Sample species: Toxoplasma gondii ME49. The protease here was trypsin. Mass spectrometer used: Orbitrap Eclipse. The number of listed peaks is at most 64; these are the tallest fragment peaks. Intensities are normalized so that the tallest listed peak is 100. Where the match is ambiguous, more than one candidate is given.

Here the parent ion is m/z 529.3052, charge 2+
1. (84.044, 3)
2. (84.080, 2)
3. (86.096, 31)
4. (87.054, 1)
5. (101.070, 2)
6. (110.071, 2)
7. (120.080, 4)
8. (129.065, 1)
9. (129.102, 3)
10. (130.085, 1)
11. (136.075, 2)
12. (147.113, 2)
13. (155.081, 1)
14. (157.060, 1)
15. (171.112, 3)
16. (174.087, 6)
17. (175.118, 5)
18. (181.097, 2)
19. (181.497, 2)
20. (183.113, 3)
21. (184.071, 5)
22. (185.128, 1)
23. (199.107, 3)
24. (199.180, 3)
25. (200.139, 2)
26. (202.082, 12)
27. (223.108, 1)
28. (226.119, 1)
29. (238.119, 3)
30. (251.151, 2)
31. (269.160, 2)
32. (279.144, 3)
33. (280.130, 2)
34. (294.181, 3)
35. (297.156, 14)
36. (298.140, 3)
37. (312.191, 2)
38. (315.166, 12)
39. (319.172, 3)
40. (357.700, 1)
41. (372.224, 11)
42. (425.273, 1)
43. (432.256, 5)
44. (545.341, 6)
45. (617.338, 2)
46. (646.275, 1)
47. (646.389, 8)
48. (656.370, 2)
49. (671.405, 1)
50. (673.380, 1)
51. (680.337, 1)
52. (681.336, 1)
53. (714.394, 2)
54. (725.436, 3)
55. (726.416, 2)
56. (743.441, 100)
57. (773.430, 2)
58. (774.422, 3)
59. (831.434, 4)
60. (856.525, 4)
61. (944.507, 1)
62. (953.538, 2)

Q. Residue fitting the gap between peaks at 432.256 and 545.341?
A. The peaks are 113.085 apart, matching leucine or isoleucine (L/I) with residue mass 113.084.

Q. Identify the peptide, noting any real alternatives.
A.
  NSIPTILSGR (prob. 99%)

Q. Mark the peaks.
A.
y1	175.118
y3	319.172
y4	432.256
y5	545.341
y6	646.389
y7	743.441
y7++	372.224
y8	856.525
b2	202.082
b3	315.166
y7-H2O	725.436
y7-NH3	726.416
b2-H2O	184.071
b3-H2O	297.156
b3-NH3	298.140
a1	87.054
a2	174.087
int. PT-CO	171.112
int. PT-H2O	181.097
int. PT	199.107
int. IPT-H2O	294.181
int. IPT	312.191
int. IPTI	425.273
imm L/I	86.096